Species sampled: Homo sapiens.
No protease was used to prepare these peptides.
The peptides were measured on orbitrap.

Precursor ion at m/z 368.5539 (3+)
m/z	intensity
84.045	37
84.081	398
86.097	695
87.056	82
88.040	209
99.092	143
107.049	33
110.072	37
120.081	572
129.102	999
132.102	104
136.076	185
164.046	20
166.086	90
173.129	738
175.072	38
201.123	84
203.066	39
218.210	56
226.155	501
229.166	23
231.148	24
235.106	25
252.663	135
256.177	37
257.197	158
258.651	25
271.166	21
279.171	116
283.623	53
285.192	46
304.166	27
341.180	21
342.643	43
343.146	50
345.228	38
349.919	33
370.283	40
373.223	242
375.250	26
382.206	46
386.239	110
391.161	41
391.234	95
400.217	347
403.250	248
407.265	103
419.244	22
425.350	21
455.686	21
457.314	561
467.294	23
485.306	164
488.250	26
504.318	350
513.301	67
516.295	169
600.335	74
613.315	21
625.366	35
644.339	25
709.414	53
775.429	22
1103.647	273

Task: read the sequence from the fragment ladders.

Precursor neutral mass is 1102.640 Da (m/z 368.5539, charge state 3+).

Here is the y series, read from the C-terminus and starting from water plus a proton (19.018):
y1 132.102: +113.084 = L/I
y2 279.171: +147.069 = F
y3 407.265: +128.094 = K
y4 504.318: +97.053 = P
y? 775.429: +271.111 = possibly D + R (order not shown)
The gap from the last y ion to the whole peptide (MH+) is 328.22, which corresponds to a stretch of undetermined residues

The b-ion series, read from the N-terminus, with a start of 1.007 (one proton):
b2 201.123: +200.116 = possibly L/I + S, or T + V (order not shown)
b4 386.239: +185.116 = possibly G + K (order not shown)
b5 485.306: +99.067 = V
b6 600.335: +115.029 = D

The complement of y 775.429 lies 128.10 from b 201.123: K
The complement of y 775.429 lies 57.01 from b 386.239: G

From these steps alone: [gap 200.116]KGVDPKFL. Leu and Ile weigh the same, so both are written L.

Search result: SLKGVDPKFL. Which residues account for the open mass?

200.116: SL, 200.116 by calculation
Calculated mass 1102.639 Da; observed 1102.640 Da.

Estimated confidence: 0.99
Annotation:
- 84.081: imm(K-NH3)
- 86.097: imm(L/I)
- 88.040: imm(D)
- 120.081: imm(F)
- 132.102: y1
- 173.129: a2
- 201.123: b2
- 252.663: y4++
- 279.171: y2
- 285.192: internal-KGV
- 341.180: internal-DPK
- 373.223: internal-PKF
- 386.239: b4
- 400.217: internal-KGVD
- 407.265: y3
- 457.314: a5
- 467.294: b5-H2O
- 485.306: b5
- 488.250: internal-DPKF
- 504.318: y4
- 600.335: b6
- 775.429: y7
- 1103.647: parent